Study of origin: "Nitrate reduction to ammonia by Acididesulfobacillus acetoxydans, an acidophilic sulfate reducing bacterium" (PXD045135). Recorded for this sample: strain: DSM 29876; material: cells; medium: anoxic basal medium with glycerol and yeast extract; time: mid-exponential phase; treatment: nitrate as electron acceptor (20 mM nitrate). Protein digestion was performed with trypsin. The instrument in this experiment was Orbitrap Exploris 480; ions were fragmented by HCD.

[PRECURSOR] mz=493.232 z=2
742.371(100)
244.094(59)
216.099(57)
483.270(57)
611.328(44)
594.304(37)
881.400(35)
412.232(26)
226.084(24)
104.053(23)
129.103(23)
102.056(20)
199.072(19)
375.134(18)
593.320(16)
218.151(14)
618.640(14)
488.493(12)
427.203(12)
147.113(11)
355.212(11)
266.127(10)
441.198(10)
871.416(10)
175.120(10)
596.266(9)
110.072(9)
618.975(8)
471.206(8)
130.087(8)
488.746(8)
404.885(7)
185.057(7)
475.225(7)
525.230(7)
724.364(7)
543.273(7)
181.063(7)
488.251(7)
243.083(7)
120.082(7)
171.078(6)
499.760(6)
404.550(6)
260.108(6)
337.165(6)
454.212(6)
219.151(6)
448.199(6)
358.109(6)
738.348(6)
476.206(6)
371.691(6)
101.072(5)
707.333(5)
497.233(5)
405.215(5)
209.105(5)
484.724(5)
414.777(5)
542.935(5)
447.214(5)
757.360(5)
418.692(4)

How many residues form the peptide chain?
It has 9 residues.

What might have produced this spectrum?
NEMQAGHAK 99%

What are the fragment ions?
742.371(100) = y7
244.094(59) = b2
216.099(57) = a2
483.270(57) = y5
611.328(44) = y6
594.304(37) = y6-NH3
881.400(35) = ?
412.232(26) = y4
226.084(24) = b2-H2O
104.053(23) = imm M
129.103(23) = y1-H2O
102.056(20) = imm E
199.072(19) = ?
375.134(18) = b3
593.320(16) = ?
218.151(14) = y2
618.640(14) = ?
488.493(12) = ?
427.203(12) = y8-H2O^2
147.113(11) = y1
355.212(11) = y3
266.127(10) = internal AGH
441.198(10) = ?
871.416(10) = y8
175.120(10) = ?
596.266(9) = ?
110.072(9) = imm H
618.975(8) = ?
471.206(8) = ?
130.087(8) = y1-NH3
488.746(8) = ?
404.885(7) = ?
185.057(7) = ?
475.225(7) = ?
525.230(7) = ?
724.364(7) = ?
543.273(7) = ?
181.063(7) = ?
488.251(7) = ?
243.083(7) = ?
120.082(7) = ?
171.078(6) = ?
499.760(6) = ?
404.550(6) = ?
260.108(6) = internal MQ
337.165(6) = internal AGHA
454.212(6) = ?
219.151(6) = ?
448.199(6) = ?
358.109(6) = b3-NH3
738.348(6) = ?
476.206(6) = ?
371.691(6) = y7^2
101.072(5) = imm Q
707.333(5) = ?
497.233(5) = ?
405.215(5) = ?
209.105(5) = internal HA
484.724(5) = prec-NH3^2
414.777(5) = ?
542.935(5) = ?
447.214(5) = ?
757.360(5) = ?
418.692(4) = ?